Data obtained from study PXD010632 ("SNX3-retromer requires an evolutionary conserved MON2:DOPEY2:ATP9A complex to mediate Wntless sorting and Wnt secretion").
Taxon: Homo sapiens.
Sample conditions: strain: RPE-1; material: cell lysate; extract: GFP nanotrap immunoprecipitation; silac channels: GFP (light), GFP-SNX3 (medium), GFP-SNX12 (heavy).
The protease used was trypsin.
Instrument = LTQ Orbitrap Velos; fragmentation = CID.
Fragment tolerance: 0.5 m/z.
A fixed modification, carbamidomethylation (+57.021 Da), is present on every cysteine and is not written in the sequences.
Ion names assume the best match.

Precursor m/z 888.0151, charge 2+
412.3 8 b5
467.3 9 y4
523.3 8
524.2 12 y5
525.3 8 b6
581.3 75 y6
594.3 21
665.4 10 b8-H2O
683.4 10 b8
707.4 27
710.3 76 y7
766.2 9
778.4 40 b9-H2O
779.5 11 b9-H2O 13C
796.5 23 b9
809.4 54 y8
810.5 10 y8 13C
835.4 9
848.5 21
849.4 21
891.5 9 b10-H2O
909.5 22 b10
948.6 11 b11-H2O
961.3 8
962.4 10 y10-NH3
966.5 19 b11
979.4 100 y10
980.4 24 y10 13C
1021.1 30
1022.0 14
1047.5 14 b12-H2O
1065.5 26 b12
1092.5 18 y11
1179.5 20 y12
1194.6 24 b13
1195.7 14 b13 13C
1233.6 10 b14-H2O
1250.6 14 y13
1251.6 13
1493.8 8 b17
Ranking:
1) GGILAIASLIGVEGGNATR[+6.0201] (0.99)
Calculated mass: 1774.0044 Da | Matched intensity: 79% | Protein match: Serine/threonine-protein kinase mTOR (MTOR, P42345) | Location: 85-103 | Species: Homo sapiens | Precursor neutral mass: 1774.016 Da | Order taken from the database: G1-A5, N16-A17, T18-R19